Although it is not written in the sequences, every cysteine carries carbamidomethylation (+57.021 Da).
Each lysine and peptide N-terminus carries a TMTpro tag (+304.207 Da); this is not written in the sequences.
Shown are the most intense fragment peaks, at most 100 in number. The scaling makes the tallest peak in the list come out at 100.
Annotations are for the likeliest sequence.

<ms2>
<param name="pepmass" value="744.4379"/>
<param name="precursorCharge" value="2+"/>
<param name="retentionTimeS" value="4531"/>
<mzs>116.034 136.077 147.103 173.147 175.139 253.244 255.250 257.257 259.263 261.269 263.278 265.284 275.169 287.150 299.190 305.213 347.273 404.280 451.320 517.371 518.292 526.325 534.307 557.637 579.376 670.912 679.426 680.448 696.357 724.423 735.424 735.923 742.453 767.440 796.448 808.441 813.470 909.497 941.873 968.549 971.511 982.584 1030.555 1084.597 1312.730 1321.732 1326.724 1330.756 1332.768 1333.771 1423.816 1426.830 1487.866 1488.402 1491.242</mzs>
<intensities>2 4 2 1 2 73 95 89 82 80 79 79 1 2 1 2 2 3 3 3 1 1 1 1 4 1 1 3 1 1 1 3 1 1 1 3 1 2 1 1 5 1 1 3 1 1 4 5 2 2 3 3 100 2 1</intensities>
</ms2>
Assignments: 451.320 -> y1 | 579.376 -> y2 | 808.441 -> y4 | 971.511 -> y5 | 1084.597 -> y6 | 404.280 -> b1 | 517.371 -> b2 | 909.497 -> b5 | 735.424 -> prec-18^2 | 735.923 -> prec-17^2 | 1487.866 -> prec | 136.077 -> imm Y | 305.213 -> cleaved tag
First choice: VIYNDQK
Certainty: tentative

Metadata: Sample origin: Cricetulus griseus. Recorded for this sample: run type: fraction series; strain: CHO-K1 GS; material: cells; extract: tryptic peptides, high pH reversed-phase fraction; fraction: fraction 3. Proteins were subjected to digestion with trypsin. The instrument was timsTOF Pro.